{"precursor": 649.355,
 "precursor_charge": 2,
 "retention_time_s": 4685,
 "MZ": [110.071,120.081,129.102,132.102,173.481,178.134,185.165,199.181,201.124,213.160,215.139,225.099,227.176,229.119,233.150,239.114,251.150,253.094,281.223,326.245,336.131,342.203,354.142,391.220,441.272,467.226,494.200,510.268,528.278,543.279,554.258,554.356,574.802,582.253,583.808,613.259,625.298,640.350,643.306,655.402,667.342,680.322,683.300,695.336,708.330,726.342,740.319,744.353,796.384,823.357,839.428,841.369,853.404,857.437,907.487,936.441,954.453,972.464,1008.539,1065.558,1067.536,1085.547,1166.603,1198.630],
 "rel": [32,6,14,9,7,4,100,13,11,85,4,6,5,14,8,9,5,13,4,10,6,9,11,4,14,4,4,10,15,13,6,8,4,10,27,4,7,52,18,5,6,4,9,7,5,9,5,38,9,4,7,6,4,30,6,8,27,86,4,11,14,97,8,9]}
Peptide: VLIDLTDHTGTL
Match confidence: confident, 99%
Lower-ranked matches: n/a
Modifications: none; Molecular formula: C57H96N14O20; Calculated monoisotopic mass: 1296.6925 Da; Matched intensity: 87%; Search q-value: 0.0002; From protein: Meiosis-specific with OB domain-containing protein (MEIOB, Q8N635); Order not shown by the fragments: none
Marked peaks: 110.071 (imm. H); 132.102 (y1); 185.165 (a2); 199.181 (int. LI-CO); 201.124 (int. ID-CO); 213.160 (b2); 215.139 (y2-H2O); 225.099 (int. DH-CO); 227.176 (int. LI); 229.119 (int. ID); 233.150 (y2); 239.114 (int. HT); 253.094 (int. DH); 326.245 (b3); 336.131 (int. TDH-H2O); 342.203 (int. LID); 354.142 (int. TDH); 391.220 (y4); 441.272 (b4); 467.226 (int. LTDH); 510.268 (y5-H2O); 528.278 (y5); 543.279 (y10++); 554.356 (b5); 574.802 (b11-H2O++); 583.808 (b11++); 625.298 (y6-H2O); 640.350 (p-H2O++); 643.306 (y6); 655.402 (b6); 726.342 (y7-H2O); 744.353 (y7); 839.428 (y8-H2O); 857.437 (y8); 907.487 (b8); 954.453 (y9-H2O); 972.464 (y9); 1008.539 (b9); 1065.558 (b10); 1067.536 (y10-H2O); 1085.547 (y10); 1166.603 (b11); 1198.630 (y11)

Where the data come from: The sample was sourced from Homo sapiens. Sample conditions: run type: fraction series; strain: SK-N-MC expressing HLA-A*02:01; material: cells; health: Ewing sarcoma; treatment: interferon gamma; dose: 100 IU/mL; time: 24 h; extract: HLA class I peptides (bb7.2 immunoprecipitation); fraction: 4. Measurement was carried out with no protease digestion. Instrument = Orbitrap Fusion; fragmentation = HCD.